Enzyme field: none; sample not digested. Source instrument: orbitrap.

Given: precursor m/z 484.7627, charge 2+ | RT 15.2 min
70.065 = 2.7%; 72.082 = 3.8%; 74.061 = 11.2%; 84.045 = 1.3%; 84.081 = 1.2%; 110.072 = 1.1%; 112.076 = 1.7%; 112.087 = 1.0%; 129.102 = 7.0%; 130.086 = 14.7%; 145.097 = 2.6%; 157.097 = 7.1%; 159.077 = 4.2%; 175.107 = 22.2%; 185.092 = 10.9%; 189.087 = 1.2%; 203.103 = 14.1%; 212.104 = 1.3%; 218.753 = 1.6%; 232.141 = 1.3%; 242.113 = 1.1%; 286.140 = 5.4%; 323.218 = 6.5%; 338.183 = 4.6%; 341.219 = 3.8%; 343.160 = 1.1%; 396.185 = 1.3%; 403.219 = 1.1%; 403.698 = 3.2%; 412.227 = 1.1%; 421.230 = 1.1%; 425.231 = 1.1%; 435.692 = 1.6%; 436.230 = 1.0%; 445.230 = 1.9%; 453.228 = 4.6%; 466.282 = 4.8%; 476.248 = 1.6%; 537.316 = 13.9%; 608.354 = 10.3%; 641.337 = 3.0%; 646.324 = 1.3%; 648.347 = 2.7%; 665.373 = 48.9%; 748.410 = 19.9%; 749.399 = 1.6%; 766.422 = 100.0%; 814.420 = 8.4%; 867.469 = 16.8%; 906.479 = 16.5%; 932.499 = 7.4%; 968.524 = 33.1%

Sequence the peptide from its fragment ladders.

The precursor m/z of 484.7627 at charge 2+ translates to a neutral mass of 967.511 Da.

y-ion ladder, read starting at the C-terminus, from H2O plus a proton (19.018):
y2 338.183: +319.165 = a gap that fits R + Y (order open)
y3 466.282: +128.099 = K
y4 537.316: +71.034 = A
y5 608.354: +71.038 = A
y6 665.373: +57.019 = G
y7 766.422: +101.049 = T
y8 867.469: +101.047 = T
Last y ion to MH+: 101.05 = T

These singly charged ions give only part of the sequence: TTTGAAK(319.165 Da).

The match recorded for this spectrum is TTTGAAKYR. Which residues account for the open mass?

The gap of 319.165 is YR, calculated 319.164.
Calculated mass 967.509 Da; observed 967.511 Da.

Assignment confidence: 99%
Marked peaks:
m/z 338.18: y2
m/z 466.28: y3
m/z 537.32: y4
m/z 608.35: y5
m/z 665.37: y6
m/z 766.42: y7
m/z 867.47: y8
m/z 203.10: b2
m/z 648.35: y6-NH3
m/z 748.41: y7-H2O
m/z 749.40: y7-NH3
m/z 425.23: y8-H2O(2+)
m/z 185.09: b2-H2O
m/z 286.14: b3-H2O
m/z 343.16: b4-H2O
m/z 74.06: a1
m/z 175.11: a2
m/z 476.25: p-NH3(2+)
m/z 968.52: p
m/z 159.08: internal TG
m/z 84.08: immonium K-NH3
m/z 112.09: immonium R-NH3